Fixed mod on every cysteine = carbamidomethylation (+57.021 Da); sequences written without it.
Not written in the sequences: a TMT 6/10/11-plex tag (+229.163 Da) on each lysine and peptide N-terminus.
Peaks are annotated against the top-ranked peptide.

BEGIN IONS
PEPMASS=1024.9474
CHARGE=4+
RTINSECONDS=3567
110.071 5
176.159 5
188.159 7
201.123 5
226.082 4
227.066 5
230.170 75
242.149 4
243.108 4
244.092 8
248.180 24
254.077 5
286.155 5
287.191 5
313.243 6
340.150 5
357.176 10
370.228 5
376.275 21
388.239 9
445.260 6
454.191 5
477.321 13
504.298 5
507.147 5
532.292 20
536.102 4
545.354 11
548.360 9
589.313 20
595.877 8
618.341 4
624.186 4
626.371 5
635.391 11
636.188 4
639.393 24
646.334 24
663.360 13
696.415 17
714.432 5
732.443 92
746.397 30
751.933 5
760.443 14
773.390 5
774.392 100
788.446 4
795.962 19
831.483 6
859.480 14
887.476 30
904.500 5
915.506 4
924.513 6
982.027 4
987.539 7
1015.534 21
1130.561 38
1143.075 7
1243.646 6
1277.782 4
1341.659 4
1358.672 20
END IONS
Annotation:
376.28 y1 +K
477.32 y2 +T
548.36 y3 +A
635.39 y4 +S
732.44 y5 +P
545.35 y6(2+) +K
595.88 y7(2+) +T
1277.78 y8 +S
639.39 y8(2+)
696.42 y9(2+) +N
760.44 y10(2+) +Q
795.96 y11(2+) +A
831.48 y12(2+) +A
924.51 y14(2+) +EG
982.03 y15(2+) +D
287.19 b1 +G
388.24 b2 +T
445.26 b3 +G
532.29 b4 +S
589.31 b5 +G
646.33 b6 +G
774.39 b7 +Q
887.48 b8 +L
1015.53 b9 +Q
1130.56 b10 +D
1243.65 b11 +L
1358.67 b12 +D
714.43 y5-H2O
751.93 y10-NH3(2+)
915.51 y14-H2O(2+)
370.23 b2-H2O
504.30 a4
618.34 a6
746.40 a7
859.48 a8
987.54 a9
242.15 int QL
243.11 int QN
244.09 int QD
357.18 int LQD
230.17 intact tag
Proposed sequence: GTGSGGQLQDLDCS(+79.97)S(+79.97)S(+79.97)DDEGAAQNSTKPSATK (0.95)
Modified residues: phosphorylation on S14, phosphorylation on S15 and phosphorylation on S16 | Chemical formula: C147[13C]12H264N42[15N]3O72P3S | Precursor error: -0.5 ppm | Share of listed intensity explained: 84% | Measured neutral mass: 4095.760 Da

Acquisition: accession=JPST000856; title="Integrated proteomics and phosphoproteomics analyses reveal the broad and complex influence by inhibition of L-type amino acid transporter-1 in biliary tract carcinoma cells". The sample was obtained from Homo sapiens. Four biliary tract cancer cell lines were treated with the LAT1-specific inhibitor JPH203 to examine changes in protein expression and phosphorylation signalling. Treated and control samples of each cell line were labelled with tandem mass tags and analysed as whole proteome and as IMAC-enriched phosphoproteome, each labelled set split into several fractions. Proteins were digested with trypsin. Data acquired on Q Exactive.